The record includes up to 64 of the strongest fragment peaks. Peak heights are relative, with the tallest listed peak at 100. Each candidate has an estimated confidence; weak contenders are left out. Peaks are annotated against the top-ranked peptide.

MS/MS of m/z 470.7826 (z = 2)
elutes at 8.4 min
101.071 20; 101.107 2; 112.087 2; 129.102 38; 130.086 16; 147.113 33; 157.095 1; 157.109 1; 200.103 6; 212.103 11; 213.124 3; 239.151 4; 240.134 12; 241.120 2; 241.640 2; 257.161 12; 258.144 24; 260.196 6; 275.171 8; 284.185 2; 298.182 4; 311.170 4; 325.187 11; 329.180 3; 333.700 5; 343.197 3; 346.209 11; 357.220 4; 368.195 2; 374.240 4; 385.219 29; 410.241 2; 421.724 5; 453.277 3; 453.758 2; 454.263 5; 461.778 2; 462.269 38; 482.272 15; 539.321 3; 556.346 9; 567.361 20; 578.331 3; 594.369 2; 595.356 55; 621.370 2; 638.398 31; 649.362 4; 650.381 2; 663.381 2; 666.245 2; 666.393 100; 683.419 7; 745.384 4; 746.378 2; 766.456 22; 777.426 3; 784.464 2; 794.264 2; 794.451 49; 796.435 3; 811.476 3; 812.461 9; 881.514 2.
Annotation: 147.11: y1; 275.17: y2; 346.21: y3; 556.35: y5; 343.20: y6++; 385.22: b3; 482.27: b4; 241.64: b4++; 595.36: b5; 298.18: b5++; 666.39: b6; 333.70: b6++; 794.45: b7; 129.10: y1-H2O; 130.09: y1-NH3; 257.16: y2-H2O; 258.14: y2-NH3; 329.18: y3-NH3; 539.32: y5-NH3; 239.15: b2-NH3; 368.20: b3-NH3; 578.33: b5-NH3; 649.36: b6-NH3; 325.19: b6-NH3++; 777.43: b7-NH3; 567.36: a5; 638.40: a6; 766.46: a7; 461.78: p-H2O++; 462.27: p-NH3++; 200.10: internal-AQ; 410.24: internal-PLAQ; 101.07: Imm-Q; 101.11: Imm-K; 112.09: Imm-R-NH3
Ranked matches:
- RVEPLAQK (99%)
Molecular formula: C41H73N13O12
Precursor error: +0.5 ppm
Intensity explained: 85%
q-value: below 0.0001
Species: Akkermansia muciniphila

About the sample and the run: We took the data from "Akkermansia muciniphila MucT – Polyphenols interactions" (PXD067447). Organism: Akkermansia muciniphila ATCC BAA-835. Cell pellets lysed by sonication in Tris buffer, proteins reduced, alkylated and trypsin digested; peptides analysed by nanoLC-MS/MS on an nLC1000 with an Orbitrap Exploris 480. The proteins were cleaved with trypsin. Instrument: Orbitrap Exploris 480; fragmentation: HCD.